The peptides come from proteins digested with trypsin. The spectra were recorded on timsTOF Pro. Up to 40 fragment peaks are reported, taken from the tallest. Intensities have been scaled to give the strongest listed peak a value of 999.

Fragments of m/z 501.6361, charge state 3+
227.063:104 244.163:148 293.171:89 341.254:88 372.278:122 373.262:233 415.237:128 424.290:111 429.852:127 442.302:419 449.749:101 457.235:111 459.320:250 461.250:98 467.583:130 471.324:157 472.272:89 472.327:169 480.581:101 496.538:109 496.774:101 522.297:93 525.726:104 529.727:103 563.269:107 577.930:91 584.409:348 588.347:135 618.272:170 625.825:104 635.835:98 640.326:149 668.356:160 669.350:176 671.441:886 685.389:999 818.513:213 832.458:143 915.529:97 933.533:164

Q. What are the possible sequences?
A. KSLIQDFSIVKPK (very high)

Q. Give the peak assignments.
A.
y2 244.163
IVK internal 341.254
b4-H2O 424.290
b4 442.302
y4 471.324
y9-H2O^2+ 522.297
y5 584.409
b6-NH3 668.356
y6 671.441
b6 685.389
y7 818.513
b7 832.458
y8-H2O 915.529
y8 933.533

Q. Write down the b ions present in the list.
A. b4, b6 and b7.

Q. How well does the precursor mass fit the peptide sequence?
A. Taking 501.6362 as the calculated m/z, the error equals -0.2 ppm.